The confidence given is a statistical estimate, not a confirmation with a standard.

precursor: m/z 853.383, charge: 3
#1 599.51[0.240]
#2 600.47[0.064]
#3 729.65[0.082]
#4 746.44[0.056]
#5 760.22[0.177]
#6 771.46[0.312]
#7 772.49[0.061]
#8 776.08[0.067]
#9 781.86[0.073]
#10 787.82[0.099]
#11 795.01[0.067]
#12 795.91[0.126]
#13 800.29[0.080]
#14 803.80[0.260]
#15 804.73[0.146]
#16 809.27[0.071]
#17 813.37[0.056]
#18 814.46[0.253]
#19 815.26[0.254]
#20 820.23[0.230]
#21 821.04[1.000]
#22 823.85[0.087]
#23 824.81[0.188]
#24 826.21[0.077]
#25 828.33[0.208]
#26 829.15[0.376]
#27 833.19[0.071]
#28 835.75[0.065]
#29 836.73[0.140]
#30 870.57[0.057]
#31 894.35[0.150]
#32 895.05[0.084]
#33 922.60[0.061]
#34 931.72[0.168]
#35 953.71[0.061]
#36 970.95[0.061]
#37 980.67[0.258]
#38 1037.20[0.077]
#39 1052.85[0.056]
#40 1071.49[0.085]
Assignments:
821.04,prec-H3PO4+++
771.46,y7
980.67,b18++
599.51,y5
824.81,y15++
760.22,y14++
931.72,b18-H3PO4++
894.35,b16++
795.91,b15-H3PO4++
787.82,b14++
1071.49,y10
1037.20,y18++
600.47,y5 M+1
772.49,y7 M+1
953.71,y17++
870.57,y8
813.37,b8-H3PO4
Putative IDs:
1. LGADES[Phospho]EEEGRSFSNVGDPEIIK	likely
2. LGADESEEEGRS[Phospho]FSNVGDPEIIK	long shot
3. LGADESEEEGRSFS[Phospho]NVGDPEIIK	long shot
Positional isomers that this scan does not fully resolve.
Protein match: Nardilysin (Nrdc, Q8BHG1); Protein's organism: Mus musculus

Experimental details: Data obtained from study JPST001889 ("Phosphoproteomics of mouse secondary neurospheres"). The sample comes from Mus musculus. Conditions of this sample: material: secondary neurospheres (neural stem cells). The proteins were cleaved with trypsin. Spectra from LTQ Orbitrap. Fragment m/z values are accurate only to about 0.5.